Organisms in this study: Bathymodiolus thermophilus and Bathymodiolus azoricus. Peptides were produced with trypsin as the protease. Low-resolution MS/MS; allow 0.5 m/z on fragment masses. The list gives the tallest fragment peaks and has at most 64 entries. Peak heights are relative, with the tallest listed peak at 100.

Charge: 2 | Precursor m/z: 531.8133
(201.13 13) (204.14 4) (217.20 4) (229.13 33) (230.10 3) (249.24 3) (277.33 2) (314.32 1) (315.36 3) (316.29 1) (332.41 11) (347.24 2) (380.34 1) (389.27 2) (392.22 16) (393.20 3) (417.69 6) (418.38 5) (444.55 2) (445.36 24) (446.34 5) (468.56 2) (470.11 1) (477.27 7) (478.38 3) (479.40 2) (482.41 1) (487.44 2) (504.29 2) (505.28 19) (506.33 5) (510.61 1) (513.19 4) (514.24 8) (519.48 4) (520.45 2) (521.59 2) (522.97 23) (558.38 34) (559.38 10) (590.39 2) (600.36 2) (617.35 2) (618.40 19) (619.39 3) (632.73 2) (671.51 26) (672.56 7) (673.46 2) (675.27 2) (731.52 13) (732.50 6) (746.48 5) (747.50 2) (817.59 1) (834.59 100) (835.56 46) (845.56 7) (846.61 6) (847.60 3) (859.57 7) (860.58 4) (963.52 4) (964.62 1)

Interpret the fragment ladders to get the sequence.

The precursor at m/z 531.8133 with charge 2+ has a neutral mass of 1061.612 Da.

Here is the y series, read from the C-terminus and starting from water plus a proton (19.018):
y2 204.14: +185.12 = a gap that may be A + N, or G + K/Q (this step gives no order)
y3 332.41: +128.27 = K/Q
y4 445.36: +112.95 = L/I
y5 558.38: +113.02 = L/I
y6 671.51: +113.13 = L/I
y7 834.59: +163.08 = Y
y8 963.52: +128.93 = E
Beyond the last y ion, up to the whole peptide (MH+): 99.10 = V

b series from the N-terminal end, starting value H+ (1.007):
b2 229.13: +228.12 = a gap that may be D + L/I, or E + V, or M + P, or N + N (this step gives no order)
b3 392.22: +163.09 = Y
b4 505.28: +113.06 = L/I
b5 618.40: +113.12 = L/I
b6 731.52: +113.12 = L/I
b7 859.57: +128.05 = K/Q
Gap between the last b ion and the whole peptide (MH+, less water): 185.04 = a gap that may be A + N, or G + K/Q (this step gives no order)

The steps fix VEYLLL(K/Q)[gap 185.12], where a mass stands for residues that they leave open. L is written for L/I.

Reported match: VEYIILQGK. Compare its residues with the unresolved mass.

- GK: calculated 185.116, observed 185.12
Total: 1061.612 Da calculated, 1061.612 Da from the precursor.

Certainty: firm, 99%
Fragment matches: 834.59 [y7], 835.56 [y7+i], 558.38 [y5], 229.13 [b2], 671.51 [y6], 445.36 [y4], 522.97 [precursor-H2O(2+)], 505.28 [b4], 618.40 [b5], 392.22 [b3], 201.13 [a2], 731.52 [b6], 332.41 [y3], 559.38 [y5+i], 672.56 [y6+i], 859.57 [b7], 732.50 [b6+i], 506.33 [b4+i], 446.34 [y4+i], 204.14 [y2], 860.58 [b7+i], 963.52 [y8], 619.39 [b5+i], 393.20 [b3+i], 590.39 [a5], 487.44 [b4-H2O], 964.62 [y8+i]